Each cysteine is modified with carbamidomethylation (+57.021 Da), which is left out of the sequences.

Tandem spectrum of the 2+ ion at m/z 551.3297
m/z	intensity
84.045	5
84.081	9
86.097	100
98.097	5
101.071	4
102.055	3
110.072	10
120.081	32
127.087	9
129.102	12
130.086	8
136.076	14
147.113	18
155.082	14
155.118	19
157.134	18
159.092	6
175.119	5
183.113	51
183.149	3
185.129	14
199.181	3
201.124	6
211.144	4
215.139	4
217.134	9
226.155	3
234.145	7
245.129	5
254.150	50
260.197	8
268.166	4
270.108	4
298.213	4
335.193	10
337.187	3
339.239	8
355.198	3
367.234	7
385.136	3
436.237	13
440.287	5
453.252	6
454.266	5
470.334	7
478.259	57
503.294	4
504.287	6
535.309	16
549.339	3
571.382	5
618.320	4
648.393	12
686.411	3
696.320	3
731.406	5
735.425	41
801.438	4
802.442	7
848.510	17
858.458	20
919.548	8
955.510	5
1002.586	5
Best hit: [+26.0157]-VGALSIVTTSK
Estimated probability: 0.75
Neutral mass: 1100.645 Da
Peaks accounted for: 84.081 = imm K-NH3 | 86.097 = imm L/I | 98.097 = a1 | 129.102 = y1-H2O | 130.086 = y1-NH3 | 147.113 = y1 | 155.118 = a2 | 157.134 = AL-CO internal | 183.113 = b2 | 185.129 = AL internal | 201.124 = LS internal | 226.155 = a3 | 234.145 = y2 | 254.150 = b3 | 335.193 = y3 | 339.239 = a4 | 367.234 = b4 | 436.237 = y4 | 454.266 = b5 | 535.309 = y5 | 549.339 = b6-H2O | 648.393 = y6 | 735.425 = y7 | 848.510 = y8 | 919.548 = y9

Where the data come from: The sample is from Cupriavidus necator H16. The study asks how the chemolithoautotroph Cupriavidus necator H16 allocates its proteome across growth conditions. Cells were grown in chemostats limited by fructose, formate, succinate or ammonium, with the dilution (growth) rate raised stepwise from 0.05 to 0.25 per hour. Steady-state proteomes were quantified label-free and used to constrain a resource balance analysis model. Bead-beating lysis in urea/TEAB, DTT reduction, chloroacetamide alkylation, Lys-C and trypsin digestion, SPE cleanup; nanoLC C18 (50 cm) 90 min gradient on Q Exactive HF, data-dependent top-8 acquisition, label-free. Recorded for this sample: strain: H16 (DSM 428); genome: GCA_000009285.2; material: whole cells; setting: chemostat steady state; medium: minimal medium, ammonium limitation (fructose carbon source); dilution rate: 0.25 per hour. The peptides result from digestion with trypsin. Acquisition: HCD on Q Exactive HF.